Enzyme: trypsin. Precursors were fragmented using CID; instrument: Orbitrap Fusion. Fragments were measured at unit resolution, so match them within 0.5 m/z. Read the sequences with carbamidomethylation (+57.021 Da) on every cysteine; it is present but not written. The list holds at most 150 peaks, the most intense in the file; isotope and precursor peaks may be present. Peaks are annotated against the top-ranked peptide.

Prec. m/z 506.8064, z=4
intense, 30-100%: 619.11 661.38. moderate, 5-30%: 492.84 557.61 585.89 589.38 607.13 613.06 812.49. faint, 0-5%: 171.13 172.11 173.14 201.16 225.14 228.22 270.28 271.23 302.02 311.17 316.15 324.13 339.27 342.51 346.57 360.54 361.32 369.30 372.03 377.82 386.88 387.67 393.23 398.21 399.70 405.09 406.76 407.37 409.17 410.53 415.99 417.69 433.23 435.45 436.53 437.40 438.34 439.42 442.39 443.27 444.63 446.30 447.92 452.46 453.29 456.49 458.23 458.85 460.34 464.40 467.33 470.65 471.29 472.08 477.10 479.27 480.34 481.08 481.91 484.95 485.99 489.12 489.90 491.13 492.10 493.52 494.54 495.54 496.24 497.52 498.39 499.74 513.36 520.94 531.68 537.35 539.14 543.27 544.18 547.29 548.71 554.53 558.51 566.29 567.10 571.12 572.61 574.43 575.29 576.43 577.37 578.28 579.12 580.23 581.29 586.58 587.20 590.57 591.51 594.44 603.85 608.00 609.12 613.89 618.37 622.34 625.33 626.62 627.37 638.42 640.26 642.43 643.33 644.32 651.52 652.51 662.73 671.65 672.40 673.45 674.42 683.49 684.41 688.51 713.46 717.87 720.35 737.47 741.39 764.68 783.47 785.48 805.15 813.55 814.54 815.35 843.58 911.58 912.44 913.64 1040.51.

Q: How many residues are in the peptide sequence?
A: 19 amino acid residues.

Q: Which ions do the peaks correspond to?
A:
ion	m/z
y7++	386.88
y8++	436.53
y9++	492.84
y10++	557.61
y11++	607.13
y11+++	405.09
y12++	671.65
y16+++	585.89
y17+++	619.11
b8	812.49
b9++	456.49
b8 13C	813.55

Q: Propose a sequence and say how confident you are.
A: GIVKVGEEVEIVGIRPTTK (99%)